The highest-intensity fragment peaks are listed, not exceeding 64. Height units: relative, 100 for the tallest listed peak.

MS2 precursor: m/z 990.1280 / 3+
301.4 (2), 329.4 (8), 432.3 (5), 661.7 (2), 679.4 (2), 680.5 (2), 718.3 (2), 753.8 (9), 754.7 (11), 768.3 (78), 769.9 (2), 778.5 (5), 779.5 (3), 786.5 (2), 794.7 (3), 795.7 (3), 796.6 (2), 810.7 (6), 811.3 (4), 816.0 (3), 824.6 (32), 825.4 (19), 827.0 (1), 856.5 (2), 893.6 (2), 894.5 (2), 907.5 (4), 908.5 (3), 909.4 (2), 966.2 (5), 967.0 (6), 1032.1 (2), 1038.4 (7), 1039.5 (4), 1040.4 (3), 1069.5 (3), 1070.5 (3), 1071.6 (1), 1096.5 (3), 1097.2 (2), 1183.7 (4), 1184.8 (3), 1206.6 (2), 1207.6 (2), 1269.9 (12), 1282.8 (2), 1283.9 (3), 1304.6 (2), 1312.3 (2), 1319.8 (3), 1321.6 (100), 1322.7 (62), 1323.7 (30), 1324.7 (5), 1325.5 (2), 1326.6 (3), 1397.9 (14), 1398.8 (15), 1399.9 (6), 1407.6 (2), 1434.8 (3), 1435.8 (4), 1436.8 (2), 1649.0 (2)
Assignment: not identified
Neutral mass: 2967.362 Da

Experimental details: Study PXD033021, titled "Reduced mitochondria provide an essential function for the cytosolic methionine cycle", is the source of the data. The sample was prepared from Paratrimastix pyriformis. Sample conditions: material: cells; tmt channels: differential centrifugation subcellular fractions (LOPIT). Digest: trypsin. MS2 spectra: CID, acquired on Orbitrap Fusion. Fragments were measured at unit resolution, so match them within 0.5 m/z.